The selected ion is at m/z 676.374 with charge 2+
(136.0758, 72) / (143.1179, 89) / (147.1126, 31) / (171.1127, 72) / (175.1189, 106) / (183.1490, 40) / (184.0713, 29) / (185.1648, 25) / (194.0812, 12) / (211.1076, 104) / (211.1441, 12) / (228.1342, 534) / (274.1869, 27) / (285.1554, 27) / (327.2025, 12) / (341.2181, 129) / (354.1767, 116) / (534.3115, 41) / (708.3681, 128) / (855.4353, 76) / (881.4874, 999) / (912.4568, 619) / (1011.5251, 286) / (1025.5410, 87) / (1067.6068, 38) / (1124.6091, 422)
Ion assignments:
147.1126 → y1
211.1076 → b2-NH3
228.1342 → b2
285.1554 → int(GQV)
327.2025 → int(QVV)
341.2181 → b3
708.3681 → b6
912.4568 → y8
1011.5251 → y9
1124.6091 → y10
Proposed sequence: QVLVH[Oxidation]DGQVVNK - toss-up, 40%
Observed mass: 1350.733 Da

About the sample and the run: The proteins underwent trypsin digestion. Source instrument: Q Exactive HF.